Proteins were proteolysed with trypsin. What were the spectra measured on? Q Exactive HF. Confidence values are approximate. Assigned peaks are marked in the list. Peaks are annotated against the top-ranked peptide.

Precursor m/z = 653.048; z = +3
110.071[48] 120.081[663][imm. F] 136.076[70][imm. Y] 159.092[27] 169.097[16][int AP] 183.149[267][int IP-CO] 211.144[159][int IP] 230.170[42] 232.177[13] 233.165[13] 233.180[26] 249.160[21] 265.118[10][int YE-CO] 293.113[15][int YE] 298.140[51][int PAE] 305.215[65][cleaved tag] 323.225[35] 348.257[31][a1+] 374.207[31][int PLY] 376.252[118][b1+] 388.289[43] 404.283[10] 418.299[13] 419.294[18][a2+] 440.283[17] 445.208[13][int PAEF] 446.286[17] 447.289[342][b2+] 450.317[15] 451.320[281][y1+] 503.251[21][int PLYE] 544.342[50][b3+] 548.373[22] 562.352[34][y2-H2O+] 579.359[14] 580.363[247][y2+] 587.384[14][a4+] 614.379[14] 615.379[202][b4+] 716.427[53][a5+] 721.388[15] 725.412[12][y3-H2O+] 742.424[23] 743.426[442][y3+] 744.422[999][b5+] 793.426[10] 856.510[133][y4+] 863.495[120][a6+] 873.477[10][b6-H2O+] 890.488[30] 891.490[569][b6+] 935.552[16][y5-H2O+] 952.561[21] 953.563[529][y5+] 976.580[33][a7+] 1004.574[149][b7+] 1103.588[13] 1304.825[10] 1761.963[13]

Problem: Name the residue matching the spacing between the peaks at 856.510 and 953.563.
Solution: It works out to 97.053, which fits proline (P) (residue mass 97.053).

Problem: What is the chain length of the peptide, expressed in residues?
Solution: Its length is 12 residues.

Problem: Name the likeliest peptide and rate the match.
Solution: (+304.21)-AAPAEFIPLYEK(+304.21), firm

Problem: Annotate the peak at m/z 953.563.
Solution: It is y5+ at m/z 953.563: the last 5 residues (PLYEK), charge 1+.

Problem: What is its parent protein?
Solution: Ectopic P-granules 5 autophagy tethering factor (Epg5, A0A0G2JZ84), residues 1734 to 1745.